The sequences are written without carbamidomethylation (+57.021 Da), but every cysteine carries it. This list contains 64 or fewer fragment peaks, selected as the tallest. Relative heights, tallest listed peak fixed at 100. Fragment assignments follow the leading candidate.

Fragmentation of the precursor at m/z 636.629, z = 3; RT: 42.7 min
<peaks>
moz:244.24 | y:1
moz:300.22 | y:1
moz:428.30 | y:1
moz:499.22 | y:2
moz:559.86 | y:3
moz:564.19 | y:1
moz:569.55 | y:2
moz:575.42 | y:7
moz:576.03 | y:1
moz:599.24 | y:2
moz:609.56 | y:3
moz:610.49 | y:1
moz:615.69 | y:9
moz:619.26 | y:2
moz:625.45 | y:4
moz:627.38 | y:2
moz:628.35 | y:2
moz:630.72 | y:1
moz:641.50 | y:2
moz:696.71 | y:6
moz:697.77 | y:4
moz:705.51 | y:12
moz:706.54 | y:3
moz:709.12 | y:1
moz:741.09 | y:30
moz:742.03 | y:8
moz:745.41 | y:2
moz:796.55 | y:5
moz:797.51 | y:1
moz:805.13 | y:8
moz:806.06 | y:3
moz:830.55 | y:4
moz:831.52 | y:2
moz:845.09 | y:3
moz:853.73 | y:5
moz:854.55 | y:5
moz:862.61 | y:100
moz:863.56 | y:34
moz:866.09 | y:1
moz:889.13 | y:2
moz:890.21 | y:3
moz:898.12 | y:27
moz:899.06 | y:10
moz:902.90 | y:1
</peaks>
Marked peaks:
559.86 → y9(2+)
705.51 → y11(2+) +QY
741.09 → y12(2+) +A
805.13 → y13(2+) +Q
862.61 → y14(2+) +D
575.42 → y14(3+)
898.12 → y15(2+) +A
627.38 → b6
Interpretation: IADQAQYNQMHM(ox)LSNK
Confidence: 80%
Other possibilities: IADQAQYNQM(ox)HMLSNK 20%
These differ only in where the modification sits.
Protein match: Flagellar filament 41 kDa core protein (fla, P11089) | Protein positions: 124-139 | Measured neutral mass: 1906.865 Da

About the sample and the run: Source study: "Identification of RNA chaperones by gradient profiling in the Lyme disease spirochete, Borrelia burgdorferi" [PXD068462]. Organism of origin: Borreliella burgdorferi. Conditions of this sample: run type: fraction series; strain: B31-5A4; material: cell lysate; medium: BSK-II medium; extract: glycerol gradient 10-40% fraction; fraction: fraction 1. The protein sample was treated with trypsin for digestion. Fragmentation: CID; instrument: LTQ Orbitrap Velos. Fragment tolerance: 0.5 m/z.